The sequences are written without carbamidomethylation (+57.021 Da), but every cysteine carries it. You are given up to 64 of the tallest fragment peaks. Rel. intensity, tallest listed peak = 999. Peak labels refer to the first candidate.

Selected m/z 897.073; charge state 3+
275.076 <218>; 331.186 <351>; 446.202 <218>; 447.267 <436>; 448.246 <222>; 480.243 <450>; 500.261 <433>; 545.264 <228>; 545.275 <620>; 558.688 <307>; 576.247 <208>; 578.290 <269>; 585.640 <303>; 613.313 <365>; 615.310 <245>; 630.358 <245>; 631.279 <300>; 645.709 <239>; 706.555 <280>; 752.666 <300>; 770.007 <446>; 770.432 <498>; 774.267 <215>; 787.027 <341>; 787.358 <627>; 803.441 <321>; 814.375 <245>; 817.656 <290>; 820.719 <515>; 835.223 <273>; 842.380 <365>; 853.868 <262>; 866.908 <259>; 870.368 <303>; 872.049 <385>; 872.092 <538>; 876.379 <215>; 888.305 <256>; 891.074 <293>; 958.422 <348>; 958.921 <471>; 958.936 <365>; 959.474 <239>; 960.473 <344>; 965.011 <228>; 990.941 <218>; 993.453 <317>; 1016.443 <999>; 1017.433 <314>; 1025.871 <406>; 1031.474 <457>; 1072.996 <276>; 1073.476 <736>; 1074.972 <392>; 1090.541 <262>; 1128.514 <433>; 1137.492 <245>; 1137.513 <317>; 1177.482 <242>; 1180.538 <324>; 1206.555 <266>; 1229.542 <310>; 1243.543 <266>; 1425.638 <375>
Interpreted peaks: 578.290: y5; 959.474: y8; 480.243: y8²⁺; 958.921: y17²⁺; 1016.443: y18²⁺; 1072.996: y19²⁺; 1180.538: y21²⁺; 545.275: b5; 990.941: b18²⁺; 1206.555: b22²⁺; 787.358: y14-H2O²⁺; 1128.514: y20-NH3²⁺; 891.074: precursor-H2O³⁺
Possible identities:
* MVVSQIDGHMSGQ[Deamidated]MVEHLMNSVMK, 0.40

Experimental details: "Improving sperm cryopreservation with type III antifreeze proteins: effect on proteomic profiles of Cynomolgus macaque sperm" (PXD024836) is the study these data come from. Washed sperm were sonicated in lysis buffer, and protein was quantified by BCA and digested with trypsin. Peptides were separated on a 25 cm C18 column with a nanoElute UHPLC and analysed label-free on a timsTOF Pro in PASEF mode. Experimental condition: organism: Macaca fascicularis; material: sperm. Protein cleavage by trypsin. Source instrument: timsTOF Pro.